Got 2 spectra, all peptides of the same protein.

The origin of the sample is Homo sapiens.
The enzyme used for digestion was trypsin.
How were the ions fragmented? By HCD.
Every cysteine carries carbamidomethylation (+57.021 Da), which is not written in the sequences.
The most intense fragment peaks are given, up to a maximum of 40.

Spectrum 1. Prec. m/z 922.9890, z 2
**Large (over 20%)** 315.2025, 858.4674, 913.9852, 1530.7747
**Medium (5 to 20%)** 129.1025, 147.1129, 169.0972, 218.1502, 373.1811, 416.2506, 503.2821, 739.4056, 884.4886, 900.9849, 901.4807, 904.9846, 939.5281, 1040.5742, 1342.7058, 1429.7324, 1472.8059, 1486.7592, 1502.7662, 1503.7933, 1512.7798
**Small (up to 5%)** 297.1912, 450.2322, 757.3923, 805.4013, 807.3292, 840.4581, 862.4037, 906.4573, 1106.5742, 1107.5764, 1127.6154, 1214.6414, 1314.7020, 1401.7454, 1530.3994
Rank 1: ESRPGLVTVTSSQSTPAK, 0.99
Fragment assignments:
315.2025,y3
913.9852,prec-H2O^2+
1530.7747,b15
858.4674,y17^2+
373.1811,b3
147.1129,y1
1429.7324,b14
1512.7798,b15-H2O
1040.5742,b10
129.1025,y1-H2O
416.2506,y4
1472.8059,y15
939.5281,b9
1342.7058,b13
218.1502,y2
503.2821,y5
169.0972,int PA
739.4056,b7
906.4573,y9
805.4013,y8
840.4581,b8
1127.6154,b11
1214.6414,b12
297.1912,y3-H2O
1107.5764,y11 isotope
1314.7020,a13
1106.5742,y11

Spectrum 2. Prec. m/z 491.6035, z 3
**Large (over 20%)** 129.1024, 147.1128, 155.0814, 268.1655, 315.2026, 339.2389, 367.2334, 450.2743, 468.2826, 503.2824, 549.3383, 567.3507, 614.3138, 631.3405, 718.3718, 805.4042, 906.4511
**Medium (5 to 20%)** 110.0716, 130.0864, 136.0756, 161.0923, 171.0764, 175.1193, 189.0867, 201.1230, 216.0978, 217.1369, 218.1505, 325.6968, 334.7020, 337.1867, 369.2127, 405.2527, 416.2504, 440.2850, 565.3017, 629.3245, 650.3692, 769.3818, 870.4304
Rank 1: PGLVTVTSSQSTPAK, 0.99
Fragment assignments:
315.2026,y3
450.2743,b5-H2O
805.4042,y8
503.2824,y5
718.3718,y7
468.2826,b5
268.1655,b3
367.2334,b4
906.4511,y9
155.0814,b2
631.3405,y6
549.3383,b6-H2O
339.2389,a4
567.3507,b6
614.3138,y6-NH3
147.1128,y1
129.1024,y1-H2O
416.2504,y4
171.0764,int TS-H2O
216.0978,int SQ
218.1505,y2
130.0864,y1-NH3
189.0867,int TS
201.1230,y2-NH3
161.0923,int TS-CO
440.2850,a5

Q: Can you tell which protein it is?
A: Denticleless protein homolog (DTL, Q9NZJ0).

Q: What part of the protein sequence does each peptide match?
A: ESRPGLVTVTSSQSTPAK (415-432), PGLVTVTSSQSTPAK (418-432).

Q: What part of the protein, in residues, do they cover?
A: Out of 730 residues, 18; that is 2%.